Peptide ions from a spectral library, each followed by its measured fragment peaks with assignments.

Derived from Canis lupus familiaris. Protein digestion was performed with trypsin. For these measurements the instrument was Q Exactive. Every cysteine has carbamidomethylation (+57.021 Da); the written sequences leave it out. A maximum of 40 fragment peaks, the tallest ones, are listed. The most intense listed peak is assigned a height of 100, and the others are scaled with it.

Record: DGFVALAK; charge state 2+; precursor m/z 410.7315
mass 120.081; y 100; ann imm F | mass 129.102; y 10; ann y1-H2O+ | mass 136.075; y 8 | mass 145.060; y 6; ann a2+ | mass 147.112; y 9; ann y1+ |
mass 171.113; y 7; ann internal-VA | mass 218.149; y 27; ann y2+ | mass 219.149; y 6 | mass 274.118; y 12 | mass 284.196; y 7; ann internal-VAL |
mass 288.203; y 6 | mass 320.124; y 9; ann b3+ | mass 327.078; y 7 | mass 331.234; y 24; ann y3+ | mass 402.272; y 43; ann y4+ |
mass 501.340; y 36; ann y5+ | mass 607.320; y 7
Certainty: high, 99%

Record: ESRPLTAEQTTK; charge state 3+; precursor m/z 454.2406
mass 129.102; y 23; ann y1-H2O+ | mass 130.086; y 5; ann y1-NH3+ | mass 145.097; y 11; ann internal-TA-CO | mass 147.113; y 24; ann y1+ | mass 173.092; y 15; ann internal-TA |
mass 201.087; y 7; ann internal-AE | mass 230.151; y 5; ann y2-H2O+ | mass 240.098; y 12 | mass 248.161; y 22; ann y2+ | mass 269.162; y 25 |
mass 310.680; y 16 | mass 324.678; y 21 | mass 333.683; y 15; ann b6-H2O++ | mass 341.145; y 5 | mass 346.197; y 28 |
mass 349.208; y 26; ann y3+ | mass 355.173; y 100; ann b3-H2O+ | mass 360.196; y 7 | mass 442.234; y 7 | mass 452.224; y 23; ann b4-H2O+ |
mass 459.259; y 15; ann y4-H2O+ | mass 460.242; y 24; ann y4-NH3+ | mass 477.264; y 27; ann y4+ | mass 537.315; y 31 | mass 555.328; y 5; ann a5+ |
mass 565.309; y 70; ann b5-H2O+ | mass 583.322; y 14; ann b5+ | mass 588.304; y 22; ann y5-H2O+ | mass 589.300; y 5 | mass 606.309; y 66; ann y5+ |
mass 622.330; y 12 | mass 648.346; y 38 | mass 659.337; y 7; ann y6-H2O+ | mass 666.360; y 34; ann b6-H2O+ | mass 677.347; y 66; ann y6+ |
mass 684.371; y 5; ann b6+ | mass 709.407; y 6 | mass 737.399; y 18; ann b7-H2O+ | mass 760.381; y 6; ann y7-H2O+ | mass 778.397; y 17; ann y7+
Certainty: high, 99%

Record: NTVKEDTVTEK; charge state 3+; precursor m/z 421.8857
mass 129.103; y 100; ann y1-H2O+ | mass 130.086; y 35; ann y1-NH3+ | mass 147.112; y 59; ann y1+ | mass 159.076; y 10 | mass 171.076; y 15 |
mass 173.128; y 12 | mass 258.144; y 17; ann y2-H2O+ | mass 276.156; y 11; ann y2+ | mass 376.038; y 36 | mass 377.203; y 97; ann y3+ |
mass 394.049; y 35 | mass 404.031; y 29 | mass 439.844; y 12 | mass 475.247; y 12; ann y8++ | mass 476.272; y 36; ann y4+ |
mass 584.307; y 34 | mass 692.343; y 10; ann y6+ | mass 821.392; y 35; ann y7+
Certainty: high, 99%

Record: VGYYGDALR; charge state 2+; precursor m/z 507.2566
mass 129.102; y 7; ann a2+ | mass 136.076; y 100; ann imm Y | mass 147.112; y 1 | mass 157.097; y 9; ann b2+ | mass 158.091; y 2; ann y1-NH3+ |
mass 175.119; y 11; ann y1+ | mass 193.097; y 3 | mass 201.123; y 21 | mass 212.103; y 2 | mass 229.118; y 3 |
mass 258.145; y 6 | mass 275.138; y 3 | mass 276.155; y 2 | mass 283.141; y 3 | mass 299.139; y 15; ann internal-YY-CO |
mass 320.161; y 10; ann b3+ | mass 327.136; y 2; ann internal-YY | mass 359.239; y 22; ann y3+ | mass 385.188; y 1 | mass 393.705; y 8 |
mass 474.269; y 3; ann y4+ | mass 511.250; y 5 | mass 531.288; y 46; ann y5+ | mass 568.876; y 2 | mass 689.351; y 6 |
mass 694.352; y 51; ann y6+ | mass 786.393; y 12 | mass 857.413; y 19; ann y7+ | mass 914.436; y 42; ann y8+
Certainty: high, 99%

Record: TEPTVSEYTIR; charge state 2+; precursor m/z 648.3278
mass 171.112; y 17; ann internal-PT-CO | mass 175.119; y 16; ann y1+ | mass 181.096; y 20; ann internal-PT-H2O | mass 199.107; y 22; ann internal-PT | mass 201.122; y 14; ann internal-TV |
mass 203.103; y 59; ann a2+ | mass 231.098; y 20; ann b2+ | mass 280.166; y 14 | mass 349.507; y 14 | mass 450.768; y 14 |
mass 533.284; y 53; ann y9++ | mass 552.320; y 14; ann y4+ | mass 768.390; y 100; ann y6+ | mass 867.455; y 82; ann y7+ | mass 968.505; y 27; ann y8+ |
mass 1065.560; y 71; ann y9+
Certainty: high, 99%